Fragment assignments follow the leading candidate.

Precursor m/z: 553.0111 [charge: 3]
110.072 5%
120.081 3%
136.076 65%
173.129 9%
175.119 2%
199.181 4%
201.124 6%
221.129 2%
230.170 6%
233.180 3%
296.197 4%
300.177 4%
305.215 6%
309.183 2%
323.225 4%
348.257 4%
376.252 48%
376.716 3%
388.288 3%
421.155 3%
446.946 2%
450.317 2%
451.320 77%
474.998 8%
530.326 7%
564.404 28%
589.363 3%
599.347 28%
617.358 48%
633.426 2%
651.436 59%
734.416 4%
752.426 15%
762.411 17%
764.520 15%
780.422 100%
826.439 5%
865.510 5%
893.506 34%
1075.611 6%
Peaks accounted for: immonium Y at 136.076, internal-IS-CO at 173.129, internal-IS at 201.124, intact tag at 305.215, a1+ at 348.257, b1+ at 376.252, y1+ at 451.320, b3+ at 530.326, y2+ at 564.404, a4+ at 589.363, b4-H2O+ at 599.347, b4+ at 617.358, y3-H2O+ at 633.426, y3+ at 651.436, a5+ at 752.426, b5-H2O+ at 762.411, y4+ at 764.520, b5+ at 780.422, a6+ at 865.510, b6+ at 893.506, b8-H2O+ at 1075.611
Proposed peptide: [+304.2071]-APGSYLISIK[+304.2071]
Confidence in the match: 0.99
Modified residues: a TMTpro tag on the N-terminus and a TMTpro tag on K10 | Molecular formula: C65[13C]14H131N13[15N]4O20 | Matched intensity: 89% | Bond coverage: 8 of 9 | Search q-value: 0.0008 | Precursor neutral mass: 1656.011 Da | Specificity: one end was not made by the enzyme | Order taken from the database: P2-G3

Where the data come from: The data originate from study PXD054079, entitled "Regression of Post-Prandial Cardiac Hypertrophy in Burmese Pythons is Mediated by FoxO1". Biological source: Python bivittatus. Sample conditions: material: heart ventricle tissue; mixed: pooled feeding timepoints (TMT multiplex). The protease here was trypsin. Measured on Q Exactive HF-X. Where isotope peaks gave a fragment's charge, it was converted to its singly charged m/z.